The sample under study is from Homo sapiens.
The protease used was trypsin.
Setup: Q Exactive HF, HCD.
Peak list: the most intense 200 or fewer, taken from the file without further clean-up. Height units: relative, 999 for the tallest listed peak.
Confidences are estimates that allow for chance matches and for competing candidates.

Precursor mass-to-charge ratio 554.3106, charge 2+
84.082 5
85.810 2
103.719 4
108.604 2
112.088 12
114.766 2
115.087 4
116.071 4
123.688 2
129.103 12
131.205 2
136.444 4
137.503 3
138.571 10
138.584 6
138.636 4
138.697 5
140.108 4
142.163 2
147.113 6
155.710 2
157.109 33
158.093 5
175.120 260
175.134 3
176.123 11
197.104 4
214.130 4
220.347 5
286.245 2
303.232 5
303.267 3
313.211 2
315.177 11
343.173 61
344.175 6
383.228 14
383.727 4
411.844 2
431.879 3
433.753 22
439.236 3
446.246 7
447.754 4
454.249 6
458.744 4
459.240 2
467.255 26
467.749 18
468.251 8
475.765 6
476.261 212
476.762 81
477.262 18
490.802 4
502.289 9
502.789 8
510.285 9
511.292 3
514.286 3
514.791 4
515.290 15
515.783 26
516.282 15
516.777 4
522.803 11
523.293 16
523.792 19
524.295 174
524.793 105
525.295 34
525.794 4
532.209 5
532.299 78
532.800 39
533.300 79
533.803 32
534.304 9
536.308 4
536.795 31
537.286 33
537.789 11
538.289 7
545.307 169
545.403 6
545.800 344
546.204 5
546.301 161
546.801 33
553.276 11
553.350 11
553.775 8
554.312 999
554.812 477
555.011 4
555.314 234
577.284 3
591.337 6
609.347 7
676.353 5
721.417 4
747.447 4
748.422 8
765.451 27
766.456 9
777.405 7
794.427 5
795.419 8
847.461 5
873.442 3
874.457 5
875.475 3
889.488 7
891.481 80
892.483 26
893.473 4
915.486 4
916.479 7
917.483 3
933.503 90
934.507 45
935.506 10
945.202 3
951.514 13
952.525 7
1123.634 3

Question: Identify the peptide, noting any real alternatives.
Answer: RGEPHVTRR
Chance of being right: 98%

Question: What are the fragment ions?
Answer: 112.088: immonium R-NH3; 157.109: y1-H2O; 158.093: y1-NH3; 175.120: y1; 176.123: y1 13C; 197.104: b2-NH3; 214.130: b2; 313.211: y2-H2O; 315.177: a3; 343.173: b3; 344.175: b3 13C; 383.228: y6²⁺; 383.727: y6²⁺ 13C; 439.236: y7-NH3²⁺; 447.754: y7²⁺; 458.744: b8-NH3²⁺; 467.255: b8²⁺; 467.749: y8-NH3²⁺; 468.251: y8-NH3²⁺ 13C; 476.261: y8²⁺; 476.762: y8²⁺ 13C; 477.262: y8²⁺ 13C2; 545.307: precursor-H2O²⁺; 545.800: precursor-NH3²⁺; 546.301: precursor-NH3²⁺ 13C; 546.801: precursor-NH3²⁺ 13C2; 554.312: precursor²⁺; 554.812: precursor²⁺ 13C; 555.314: precursor²⁺ 13C2; 577.284: b5; 591.337: PHVTR internal; 676.353: b6; 747.447: y6-H2O; 748.422: y6-NH3; 765.451: y6; 766.456: y6 13C; 777.405: b7; 915.486: b8-H2O; 916.479: b8-NH3; 917.483: b8-NH3 13C; 933.503: b8; 934.507: b8 13C; 935.506: b8 13C2; 951.514: y8; 952.525: y8 13C

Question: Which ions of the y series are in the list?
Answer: y1, y6, y7 and y8.

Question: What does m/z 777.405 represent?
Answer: m/z 777.405 is identified as b7, representing the first 7 residues (RGEPHVT), charge 1+.

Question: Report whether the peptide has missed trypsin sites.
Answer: Count: 2. Location: after R1 and R8.